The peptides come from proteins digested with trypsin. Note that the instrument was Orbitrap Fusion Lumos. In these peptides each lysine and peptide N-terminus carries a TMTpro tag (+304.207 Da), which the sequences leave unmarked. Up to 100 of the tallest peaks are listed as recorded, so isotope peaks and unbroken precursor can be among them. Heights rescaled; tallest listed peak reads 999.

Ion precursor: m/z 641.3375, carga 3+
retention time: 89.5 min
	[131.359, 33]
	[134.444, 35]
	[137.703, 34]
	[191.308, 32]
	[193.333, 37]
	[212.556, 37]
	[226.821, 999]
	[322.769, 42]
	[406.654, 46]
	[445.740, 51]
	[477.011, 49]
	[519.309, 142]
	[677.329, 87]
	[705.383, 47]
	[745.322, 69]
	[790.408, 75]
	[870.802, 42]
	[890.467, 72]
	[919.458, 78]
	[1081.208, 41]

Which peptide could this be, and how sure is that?
VDWQGLEIIEEMR - high

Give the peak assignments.
677.329 y_5; 790.408 y_6; 919.458 y_7; 519.309 b_2; 705.383 b_3; 890.467 b_5

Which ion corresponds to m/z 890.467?
The ion observed at m/z 890.467 is b_5. It represents the first 5 residues (VDWQG), charge 1+.

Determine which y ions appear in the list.
y5, y6 and y7.

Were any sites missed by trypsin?
It has none.

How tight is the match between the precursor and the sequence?
Referenced to the computed m/z of 641.3386, the error is -1.7 ppm.